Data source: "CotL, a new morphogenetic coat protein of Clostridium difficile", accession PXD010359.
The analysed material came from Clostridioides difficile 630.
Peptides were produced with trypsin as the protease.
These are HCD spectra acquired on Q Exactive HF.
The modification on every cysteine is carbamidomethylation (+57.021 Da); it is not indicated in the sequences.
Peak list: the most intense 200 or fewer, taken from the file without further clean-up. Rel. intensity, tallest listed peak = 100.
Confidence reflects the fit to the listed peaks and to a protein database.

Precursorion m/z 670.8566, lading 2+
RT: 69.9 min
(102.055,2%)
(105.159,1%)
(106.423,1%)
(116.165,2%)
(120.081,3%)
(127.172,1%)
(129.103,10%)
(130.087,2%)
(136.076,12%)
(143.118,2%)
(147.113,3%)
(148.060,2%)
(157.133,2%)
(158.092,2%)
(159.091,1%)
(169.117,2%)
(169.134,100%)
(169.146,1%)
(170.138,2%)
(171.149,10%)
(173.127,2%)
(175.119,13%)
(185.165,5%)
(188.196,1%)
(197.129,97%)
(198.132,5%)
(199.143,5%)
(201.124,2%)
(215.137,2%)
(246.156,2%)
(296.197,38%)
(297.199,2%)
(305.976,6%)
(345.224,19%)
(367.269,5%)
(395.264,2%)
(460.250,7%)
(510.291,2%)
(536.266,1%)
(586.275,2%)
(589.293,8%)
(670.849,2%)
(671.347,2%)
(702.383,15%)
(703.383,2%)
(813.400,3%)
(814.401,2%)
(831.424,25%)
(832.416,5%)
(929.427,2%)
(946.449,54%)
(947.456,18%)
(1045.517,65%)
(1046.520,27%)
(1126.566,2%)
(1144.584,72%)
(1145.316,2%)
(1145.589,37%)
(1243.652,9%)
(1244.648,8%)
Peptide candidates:
* PVVVDELEDVAR 0.99
Modifications: none
Share of listed intensity explained: 89%
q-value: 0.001
Residues whose order the peaks leave open: none
Identified fragments:
102.055,imm(E)
158.092,y1-NH3
169.134,a2
170.138,a2 isotope
171.149,internal VV-CO
175.119,y1
197.129,b2
198.132,b2 isotope
199.143,internal VV
246.156,y2
296.197,b3
297.199,b3 isotope
345.224,y3
367.269,a4
395.264,b4
460.250,y4
510.291,b5
589.293,y5
702.383,y6
703.383,y6 isotope
831.424,y7
929.427,y8-NH3
946.449,y8
947.456,y8 isotope
1045.517,y9
1046.520,y9 isotope
1126.566,y10-H2O
1144.584,y10
1145.589,y10 isotope
1243.652,y11
1244.648,y11 isotope